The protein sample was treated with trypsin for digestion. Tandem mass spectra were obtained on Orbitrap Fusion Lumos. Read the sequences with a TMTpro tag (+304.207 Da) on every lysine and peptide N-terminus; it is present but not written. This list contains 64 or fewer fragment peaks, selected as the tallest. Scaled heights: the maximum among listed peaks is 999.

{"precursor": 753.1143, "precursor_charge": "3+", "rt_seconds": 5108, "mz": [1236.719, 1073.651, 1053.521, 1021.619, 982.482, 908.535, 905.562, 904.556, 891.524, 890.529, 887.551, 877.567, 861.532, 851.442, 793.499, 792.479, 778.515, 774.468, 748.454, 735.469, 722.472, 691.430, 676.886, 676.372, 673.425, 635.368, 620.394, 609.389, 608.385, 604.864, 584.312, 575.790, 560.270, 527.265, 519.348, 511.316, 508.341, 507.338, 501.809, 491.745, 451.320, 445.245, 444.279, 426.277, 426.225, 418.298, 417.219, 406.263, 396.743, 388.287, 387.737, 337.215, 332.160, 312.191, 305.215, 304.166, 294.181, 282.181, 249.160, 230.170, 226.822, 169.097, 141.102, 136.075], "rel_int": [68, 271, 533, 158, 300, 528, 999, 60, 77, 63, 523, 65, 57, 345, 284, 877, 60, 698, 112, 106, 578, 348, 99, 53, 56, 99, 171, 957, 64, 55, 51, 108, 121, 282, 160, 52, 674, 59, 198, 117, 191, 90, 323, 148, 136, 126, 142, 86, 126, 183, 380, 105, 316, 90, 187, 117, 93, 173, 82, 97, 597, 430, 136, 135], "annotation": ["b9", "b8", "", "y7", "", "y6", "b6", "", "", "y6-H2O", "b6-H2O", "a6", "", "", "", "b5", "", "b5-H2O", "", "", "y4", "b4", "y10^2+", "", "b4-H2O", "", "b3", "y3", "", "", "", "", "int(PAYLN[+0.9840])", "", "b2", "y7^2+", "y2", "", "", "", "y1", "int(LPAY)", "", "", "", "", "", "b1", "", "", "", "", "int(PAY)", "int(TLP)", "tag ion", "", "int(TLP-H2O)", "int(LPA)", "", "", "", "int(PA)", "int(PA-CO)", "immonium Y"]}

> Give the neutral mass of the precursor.
The value is 2256.321 Da, the product of (m/z − 1.00728) and 3.

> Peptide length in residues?
16 residues.

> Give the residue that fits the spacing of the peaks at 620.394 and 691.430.
With a residue mass of 71.037, alanine (A) matches the gap of 71.036.

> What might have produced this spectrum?
TLTATLPAYLN[+0.9840]ALTGK (99%)

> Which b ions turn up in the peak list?
b1, b2, b3, b4, b5, b6, b8 and b9.